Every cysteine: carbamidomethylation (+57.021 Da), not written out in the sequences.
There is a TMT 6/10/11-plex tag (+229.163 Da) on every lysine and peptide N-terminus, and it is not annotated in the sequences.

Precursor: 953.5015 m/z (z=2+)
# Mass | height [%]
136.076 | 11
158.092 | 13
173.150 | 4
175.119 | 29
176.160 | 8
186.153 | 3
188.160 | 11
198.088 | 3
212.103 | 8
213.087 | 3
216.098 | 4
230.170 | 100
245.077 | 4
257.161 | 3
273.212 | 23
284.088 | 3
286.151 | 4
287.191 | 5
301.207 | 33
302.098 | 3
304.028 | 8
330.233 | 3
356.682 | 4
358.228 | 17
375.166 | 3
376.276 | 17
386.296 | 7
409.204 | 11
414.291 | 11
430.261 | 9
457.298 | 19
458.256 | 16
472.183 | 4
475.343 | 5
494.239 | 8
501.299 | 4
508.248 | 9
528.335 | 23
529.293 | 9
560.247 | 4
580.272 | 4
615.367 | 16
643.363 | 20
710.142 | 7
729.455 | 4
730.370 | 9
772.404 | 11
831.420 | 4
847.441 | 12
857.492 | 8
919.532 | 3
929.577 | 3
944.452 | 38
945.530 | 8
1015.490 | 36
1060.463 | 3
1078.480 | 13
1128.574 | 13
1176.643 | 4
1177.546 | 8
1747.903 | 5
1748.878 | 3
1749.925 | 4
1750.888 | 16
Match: GGNASNSCTVLSLLGAR
Probability correct: 0.99
Modifications: only the fixed ones
Molecular formula: C75[13C]4H137N24[15N]O27S
Explained intensity: 32%
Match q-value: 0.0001
From protein: Ketohexokinase (Khk, P97328)
Residues: 40-56
Protein's organism: Mus musculus
Labelled peaks:
ion	m/z
y1	175.119
y7	729.455
y9	929.577
y11	1176.643
b1	287.191
b3	458.256
b4	529.293
b6	730.370
b9	1078.480
b10	1177.546
y1-NH3	158.092
y3-NH3	286.151
b9-H2O	1060.463
a3	430.261
a4	501.299
whole tag	230.170

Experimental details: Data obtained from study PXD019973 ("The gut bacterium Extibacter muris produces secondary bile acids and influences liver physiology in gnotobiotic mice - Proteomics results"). Species sampled: Mus musculus. Recorded for this sample: material: liver. Protease: trypsin. Spectrometer: Q Exactive HF.